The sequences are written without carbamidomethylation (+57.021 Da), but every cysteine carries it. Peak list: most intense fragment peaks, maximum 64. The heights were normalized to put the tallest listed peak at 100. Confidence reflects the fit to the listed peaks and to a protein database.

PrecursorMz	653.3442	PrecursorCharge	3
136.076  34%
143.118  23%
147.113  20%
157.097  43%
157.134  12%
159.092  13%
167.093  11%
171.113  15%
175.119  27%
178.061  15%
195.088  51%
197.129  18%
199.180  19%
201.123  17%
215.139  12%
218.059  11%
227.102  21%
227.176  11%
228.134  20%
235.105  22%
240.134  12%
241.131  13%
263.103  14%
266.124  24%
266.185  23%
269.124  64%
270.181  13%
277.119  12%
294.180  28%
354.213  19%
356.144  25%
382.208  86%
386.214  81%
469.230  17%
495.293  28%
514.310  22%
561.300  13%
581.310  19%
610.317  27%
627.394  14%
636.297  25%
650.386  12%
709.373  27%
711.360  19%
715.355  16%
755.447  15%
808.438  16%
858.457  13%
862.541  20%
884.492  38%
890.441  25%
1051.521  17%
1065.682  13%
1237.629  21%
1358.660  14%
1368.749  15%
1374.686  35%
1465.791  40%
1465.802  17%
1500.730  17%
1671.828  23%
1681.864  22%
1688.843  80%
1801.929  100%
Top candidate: [Carbamyl]-ILGSGIHNSEVVQGMVFK (highly likely, 85%)
Modifications: carbamylation on the N-terminus | Calculated mass: 1957.0091 Da | Share of listed intensity explained: 30% | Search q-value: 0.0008 | Precursor neutral mass: 1957.011 Da | Order taken from the database: G3-I6, N8-E10, G14-M15
Identified fragments:
136.076  34% [unknown]
143.118  23% [unknown]
147.113  20% [y1]
157.097  43% [b1]
157.134  12% [unknown]
159.092  13% [unknown]
167.093  11% [unknown]
171.113  15% [unknown]
175.119  27% [unknown]
178.061  15% [unknown]
195.088  51% [unknown]
197.129  18% [y3(2+)]
199.180  19% [unknown]
201.123  17% [unknown]
215.139  12% [unknown]
218.059  11% [unknown]
227.102  21% [unknown]
227.176  11% [unknown]
228.134  20% [unknown]
235.105  22% [unknown]
240.134  12% [unknown]
241.131  13% [unknown]
263.103  14% [unknown]
266.124  24% [unknown]
266.185  23% [unknown]
269.124  64% [unknown]
270.181  13% [b2]
277.119  12% [unknown]
294.180  28% [y2]
354.213  19% [unknown]
356.144  25% [unknown]
382.208  86% [unknown]
386.214  81% [unknown]
469.230  17% [unknown]
495.293  28% [unknown]
514.310  22% [unknown]
561.300  13% [unknown]
581.310  19% [y5]
610.317  27% [y11-H2O(2+)]
627.394  14% [unknown]
636.297  25% [unknown]
650.386  12% [unknown]
709.373  27% [y6]
711.360  19% [unknown]
715.355  16% [unknown]
755.447  15% [unknown]
808.438  16% [y7]
858.457  13% [unknown]
862.541  20% [unknown]
884.492  38% [unknown]
890.441  25% [unknown]
1051.521  17% [b10]
1065.682  13% [unknown]
1237.629  21% [y11]
1358.660  14% [unknown]
1368.749  15% [unknown]
1374.686  35% [y12]
1465.791  40% [unknown]
1465.802  17% [unknown]
1500.730  17% [unknown]
1671.828  23% [y16-NH3]
1681.864  22% [unknown]
1688.843  80% [y16]
1801.929  100% [y17]

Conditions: This one is from Nematostella vectensis. Eggs dejellied with cysteine; lysis in 8 M urea/ammonium bicarbonate, DTT/iodoacetamide, trypsin digestion, C18 StageTip desalting; nanoUHPLC 180-min gradient on 50 cm PepMap C18, Q Exactive Plus, data-dependent top-15 HCD. enzyme=trypsin. Note that fragments of known charge are reported as if singly charged.